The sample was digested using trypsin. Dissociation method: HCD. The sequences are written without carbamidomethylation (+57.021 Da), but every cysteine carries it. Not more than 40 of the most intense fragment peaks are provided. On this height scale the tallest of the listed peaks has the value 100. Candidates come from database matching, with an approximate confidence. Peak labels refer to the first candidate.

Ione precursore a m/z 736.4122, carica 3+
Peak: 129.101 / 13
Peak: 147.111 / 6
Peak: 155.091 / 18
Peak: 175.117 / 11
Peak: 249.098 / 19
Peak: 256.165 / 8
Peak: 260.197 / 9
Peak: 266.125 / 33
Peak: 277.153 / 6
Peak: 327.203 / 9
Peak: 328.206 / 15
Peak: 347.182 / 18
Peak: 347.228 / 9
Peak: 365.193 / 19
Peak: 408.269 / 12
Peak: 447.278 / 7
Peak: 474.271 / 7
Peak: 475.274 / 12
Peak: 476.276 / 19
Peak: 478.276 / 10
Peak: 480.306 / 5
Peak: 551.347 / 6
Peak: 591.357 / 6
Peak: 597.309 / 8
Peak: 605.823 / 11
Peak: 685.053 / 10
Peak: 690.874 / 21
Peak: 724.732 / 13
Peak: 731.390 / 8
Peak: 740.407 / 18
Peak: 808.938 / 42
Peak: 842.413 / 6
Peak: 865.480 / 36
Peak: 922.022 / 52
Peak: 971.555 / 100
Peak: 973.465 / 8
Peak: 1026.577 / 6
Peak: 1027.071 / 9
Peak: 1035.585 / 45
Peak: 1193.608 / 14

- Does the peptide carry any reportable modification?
  No, none to report.

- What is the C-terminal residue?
  Arginine (R)

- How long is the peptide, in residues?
  The peptide is 19 residues long.

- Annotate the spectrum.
  m/z 175.117: y1
m/z 731.390: y6
m/z 605.823: y10(2+)
m/z 690.874: y12(2+)
m/z 740.407: y13(2+)
m/z 808.938: y14(2+)
m/z 865.480: y15(2+)
m/z 922.022: y16(2+)
m/z 971.555: y17(2+)
m/z 1035.585: y18(2+)
m/z 266.125: b2
m/z 365.193: b3
m/z 478.276: b4
m/z 591.357: b5
m/z 842.413: y7-H2O
m/z 1193.608: y10-NH3
m/z 597.309: y10-NH3(2+)
m/z 1026.577: y18-H2O(2+)
m/z 1027.071: y18-NH3(2+)
m/z 249.098: b2-NH3
m/z 347.182: b3-H2O

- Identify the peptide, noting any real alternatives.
  1. HQVLLHVGLPPREPVLSCR [0.99]

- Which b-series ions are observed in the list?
  b2, b3, b4 and b5.

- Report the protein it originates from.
  Ciliary neurotrophic factor receptor subunit alpha (CNTFR, P26992), residues 99 to 117.

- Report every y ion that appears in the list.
  y1, y6, y10, y12, y13, y14, y15, y16, y17 and y18.